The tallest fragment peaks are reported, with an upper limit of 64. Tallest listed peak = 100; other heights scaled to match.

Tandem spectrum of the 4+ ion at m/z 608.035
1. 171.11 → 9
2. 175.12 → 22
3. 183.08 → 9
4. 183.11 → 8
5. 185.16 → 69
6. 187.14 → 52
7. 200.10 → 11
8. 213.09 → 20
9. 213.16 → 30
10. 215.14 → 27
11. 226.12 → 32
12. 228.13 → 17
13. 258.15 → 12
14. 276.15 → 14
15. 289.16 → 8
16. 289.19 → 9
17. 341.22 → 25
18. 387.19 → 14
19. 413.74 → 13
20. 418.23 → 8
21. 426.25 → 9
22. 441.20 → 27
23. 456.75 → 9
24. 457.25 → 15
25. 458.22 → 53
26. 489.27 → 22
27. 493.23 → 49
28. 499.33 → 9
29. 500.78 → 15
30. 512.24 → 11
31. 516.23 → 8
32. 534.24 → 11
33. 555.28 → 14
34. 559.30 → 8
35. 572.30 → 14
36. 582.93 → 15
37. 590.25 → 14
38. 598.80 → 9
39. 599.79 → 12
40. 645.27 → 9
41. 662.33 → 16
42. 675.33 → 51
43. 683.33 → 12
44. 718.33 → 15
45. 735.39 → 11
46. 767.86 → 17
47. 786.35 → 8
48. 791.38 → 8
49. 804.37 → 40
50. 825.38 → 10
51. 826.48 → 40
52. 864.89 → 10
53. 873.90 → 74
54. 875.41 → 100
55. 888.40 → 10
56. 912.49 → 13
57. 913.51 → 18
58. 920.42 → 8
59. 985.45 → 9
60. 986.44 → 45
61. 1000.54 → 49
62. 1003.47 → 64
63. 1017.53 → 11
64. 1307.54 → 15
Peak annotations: 171.11: b1, 258.15: y2-H2O, 276.15: y2, 387.19: b3, 441.20: b4-NH3, 458.22: b4, 512.24: y12+++, 516.23: y4-H2O, 534.24: y4, 555.28: b5, 582.93: y14+++, 645.27: y10-H2O++, 662.33: y5, 683.33: b6, 718.33: y11++, 767.86: y12++, 791.38: y6, 825.38: y13++, 864.89: y14-H2O++, 873.90: y14++, 920.42: y7, 986.44: y16++, 1307.54: y10
Best candidate: [+42.0106]-KTDAPQPDVKEEEEEKEEEK - firm
Modified residues: acetylation on the N-terminus; Calculated mass: 2428.1129 Da; Intensity explained: 31%; Organism: Homo sapiens; Order taken from the database: T2-D3, E19-K20

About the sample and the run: The sample comes from Homo sapiens. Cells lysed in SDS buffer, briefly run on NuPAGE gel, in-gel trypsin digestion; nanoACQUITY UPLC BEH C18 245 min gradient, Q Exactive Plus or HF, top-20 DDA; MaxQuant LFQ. Recorded for this sample: strain: OVISE; material: cultured cells; genotype: ARID1A mutant with tet-inducible wild-type ARID1A; treatment: vehicle (DMSO); time: 96 h; medium: RPMI 1640 with 10% fetal calf serum. Digestion: trypsin. Ions fragmented via HCD.